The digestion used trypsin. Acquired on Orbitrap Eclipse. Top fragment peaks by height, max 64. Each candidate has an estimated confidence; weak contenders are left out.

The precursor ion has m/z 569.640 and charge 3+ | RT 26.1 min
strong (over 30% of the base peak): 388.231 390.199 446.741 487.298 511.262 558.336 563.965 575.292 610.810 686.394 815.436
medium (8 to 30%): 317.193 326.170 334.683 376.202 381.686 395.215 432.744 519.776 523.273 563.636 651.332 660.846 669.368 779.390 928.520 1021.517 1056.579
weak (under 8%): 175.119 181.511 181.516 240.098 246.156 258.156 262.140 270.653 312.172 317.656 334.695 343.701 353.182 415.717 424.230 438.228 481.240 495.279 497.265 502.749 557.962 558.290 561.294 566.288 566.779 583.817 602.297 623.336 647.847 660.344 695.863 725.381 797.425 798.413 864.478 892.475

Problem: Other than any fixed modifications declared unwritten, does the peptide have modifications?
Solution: No modification to report.

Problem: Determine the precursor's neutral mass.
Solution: 1705.898 Da, i.e. (m/z − 1.00728) × 3.

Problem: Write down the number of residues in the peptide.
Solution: 15 amino acid residues.

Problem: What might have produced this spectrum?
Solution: RTHQQQLEQAVAAAR (prob. 0.99)

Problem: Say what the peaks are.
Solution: [(175.12, "y1+"), (246.16, "y2+"), (258.16, "b2+"), (262.14, "b4++"), (317.19, "y3+"), (317.66, "b5-NH3++"), (326.17, "b5++"), (343.70, "y7++"), (381.69, "b6-NH3++"), (388.23, "y4+"), (390.20, "b6++"), (395.22, "b3+"), (438.23, "b7-NH3++"), (446.74, "b7++"), (487.30, "y5+"), (495.28, "a4+"), (502.75, "b8-NH3++"), (511.26, "b8++"), (523.27, "b4+"), (558.34, "y6+"), (563.64, "precursor-H2O+++"), (563.97, "precursor-NH3+++"), (566.29, "b9-H2O++"), (566.78, "b9-NH3++"), (575.29, "b9++"), (583.82, "y11-H2O++"), (602.30, "b10-NH3++"), (610.81, "b10++"), (623.34, "a5+"), (647.85, "y12-H2O++"), (651.33, "b5+"), (660.34, "b11++"), (660.85, "b11++ isotope"), (669.37, "y7-NH3+"), (686.39, "y7+"), (695.86, "b12++"), (725.38, "y13++"), (779.39, "b6+"), (797.43, "y8-H2O+"), (798.41, "y8-NH3+"), (815.44, "y8+"), (864.48, "a7+"), (892.48, "b7+"), (928.52, "y9+"), (1021.52, "b8+"), (1056.58, "y10+")]

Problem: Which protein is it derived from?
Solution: Uncharacterized protein (CHLRE_07g323250v5, A0A2K3DJ61), residues 174 to 188.